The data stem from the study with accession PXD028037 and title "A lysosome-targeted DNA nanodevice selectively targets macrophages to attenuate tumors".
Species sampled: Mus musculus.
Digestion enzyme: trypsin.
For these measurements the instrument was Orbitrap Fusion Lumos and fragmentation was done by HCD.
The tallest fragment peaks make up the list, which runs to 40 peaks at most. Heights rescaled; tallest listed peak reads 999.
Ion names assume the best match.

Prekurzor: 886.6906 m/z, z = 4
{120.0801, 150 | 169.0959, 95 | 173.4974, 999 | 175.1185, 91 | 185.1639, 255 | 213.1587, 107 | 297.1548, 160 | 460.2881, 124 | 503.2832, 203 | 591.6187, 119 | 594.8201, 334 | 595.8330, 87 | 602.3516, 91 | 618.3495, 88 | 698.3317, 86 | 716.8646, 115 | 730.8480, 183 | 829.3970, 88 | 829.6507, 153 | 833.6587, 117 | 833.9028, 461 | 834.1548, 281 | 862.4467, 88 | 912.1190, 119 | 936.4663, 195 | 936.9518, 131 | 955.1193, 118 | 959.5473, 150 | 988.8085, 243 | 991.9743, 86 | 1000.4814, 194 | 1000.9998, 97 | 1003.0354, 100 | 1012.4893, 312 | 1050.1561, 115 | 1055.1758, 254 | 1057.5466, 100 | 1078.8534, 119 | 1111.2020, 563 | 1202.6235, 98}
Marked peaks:
y1 +R: 175.1185
y4 +SVV: 460.2881
y11^2: 594.8201
y13^2 +ED: 716.8646
y16^3 +PQD: 591.6187
y17^2 +V: 936.4663
y18^2 +Q: 1000.4814
y25^3: 955.1193
y26^3 +T: 988.8085
y27^3 +A: 1012.4893
y28^3 +Q: 1055.1758
y29^3 +A: 1078.8534
y30^3 +P: 1111.2020
y30^4: 833.6587
b2 +VL: 213.1587
y15-H2O^2: 829.3970
y18-NH3^2: 991.9743
a2: 185.1639
internal PA: 169.0959
internal PAQ: 297.1548
imm(F): 120.0801
Candidate sequences:
- VLPAQATEYAFAFIQVPQDEDARTDAVDSVVR with a sodium ion in place of a proton (+21.982 Da) (unlocalised) - low, 40%